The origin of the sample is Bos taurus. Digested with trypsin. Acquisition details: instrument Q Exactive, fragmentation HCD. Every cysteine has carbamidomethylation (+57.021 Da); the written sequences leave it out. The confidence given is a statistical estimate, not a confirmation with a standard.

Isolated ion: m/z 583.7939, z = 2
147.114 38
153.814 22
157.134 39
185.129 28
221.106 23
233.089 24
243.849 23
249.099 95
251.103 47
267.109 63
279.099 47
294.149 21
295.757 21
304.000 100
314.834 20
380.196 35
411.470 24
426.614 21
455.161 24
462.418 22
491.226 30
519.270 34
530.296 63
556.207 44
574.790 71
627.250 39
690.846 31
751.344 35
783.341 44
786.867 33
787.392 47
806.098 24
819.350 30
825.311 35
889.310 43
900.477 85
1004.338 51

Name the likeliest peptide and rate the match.
EHLEQPTGQK
Probability: 99%

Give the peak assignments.
- y_1, 147.11
- b_2-H2O, 249.10
- b_2, 267.11
- b_3, 380.20
- b_4-H2O, 491.23
- y_9^2, 519.27
- y_5, 530.30
- precursor-H2O^2, 574.79
- y_7, 787.39
- y_8, 900.48

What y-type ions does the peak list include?
y1, y5, y7, y8 and y9.